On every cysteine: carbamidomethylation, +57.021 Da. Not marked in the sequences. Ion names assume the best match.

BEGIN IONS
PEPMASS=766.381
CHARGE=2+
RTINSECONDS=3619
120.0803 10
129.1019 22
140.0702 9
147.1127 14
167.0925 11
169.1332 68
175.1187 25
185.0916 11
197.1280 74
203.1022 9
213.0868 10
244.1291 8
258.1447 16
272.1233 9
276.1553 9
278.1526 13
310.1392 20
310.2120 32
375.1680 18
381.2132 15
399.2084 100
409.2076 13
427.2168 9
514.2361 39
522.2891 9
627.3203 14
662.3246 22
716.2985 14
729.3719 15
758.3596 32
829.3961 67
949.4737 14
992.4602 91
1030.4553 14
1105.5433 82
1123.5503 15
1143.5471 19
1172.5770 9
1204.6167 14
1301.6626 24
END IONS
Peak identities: 175.1187 [y1 +R], 399.2084 [y3 +HS], 514.2361 [y4 +D], 627.3203 [y5 +L], 758.3596 [y6 +M], 829.3961 [y7 +A], 992.4602 [y8 +Y], 1105.5433 [y9 +L], 1204.6167 [y10 +V], 1301.6626 [y11 +P], 427.2168 [b4], 213.0868 [b2-H2O], 310.1392 [b3-H2O], 409.2076 [b4-H2O], 522.2891 [b5-H2O], 203.1022 [a2], 169.1332 [int. PV-CO], 197.1280 [int. PV], 310.2120 [int. PVL]
What it could be:
#1 Q[Deamidated]TPVLYAMLDHSR - secure
Mods: deamidation on Q1
Formula: C67H106N18O21S
Theoretical neutral mass: 1530.7501 Da
Neutral mass: 1530.747 Da
Residues whose order the peaks leave open: Q1-T2, H11-S12

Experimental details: organism=Homo sapiens. Recorded for this sample: clinical group: histologically normal; time: adult; material: spinal cord; extract: basic reversed-phase peptide fractionation; method: basic reversed-phase fractionation, LTQ Orbitrap Elite; fraction: 15. The sample was digested using trypsin. The fragmentation method was HCD.